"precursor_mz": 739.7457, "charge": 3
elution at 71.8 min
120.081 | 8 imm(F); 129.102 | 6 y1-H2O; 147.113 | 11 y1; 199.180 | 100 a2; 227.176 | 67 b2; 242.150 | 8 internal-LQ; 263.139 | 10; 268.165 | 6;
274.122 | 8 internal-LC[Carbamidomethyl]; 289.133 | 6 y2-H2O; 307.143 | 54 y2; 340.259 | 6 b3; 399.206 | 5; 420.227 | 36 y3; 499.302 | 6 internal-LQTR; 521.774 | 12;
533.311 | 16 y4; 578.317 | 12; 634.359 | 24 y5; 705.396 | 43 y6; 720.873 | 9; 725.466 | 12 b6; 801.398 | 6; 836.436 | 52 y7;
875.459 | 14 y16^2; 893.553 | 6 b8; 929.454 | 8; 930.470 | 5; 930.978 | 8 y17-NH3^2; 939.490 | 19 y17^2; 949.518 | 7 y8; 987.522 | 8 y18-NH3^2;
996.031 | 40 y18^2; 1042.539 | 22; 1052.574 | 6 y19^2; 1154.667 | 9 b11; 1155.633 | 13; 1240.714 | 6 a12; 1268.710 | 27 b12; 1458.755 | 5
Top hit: LLLQTRPAFGGNIMATILC[Carbamidomethyl]K, 99%
Modified residues: carbamidomethylation on C19
Chemical formula: C99H169N27O26S2
Share of listed intensity explained: 84%
Backbone bonds with an ion: 15 of 19
Precursor neutral mass: 2216.215 Da

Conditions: Cleavage enzyme: trypsin. Mass spectrometer: Orbitrap Exploris 480. Fragmentation method: HCD.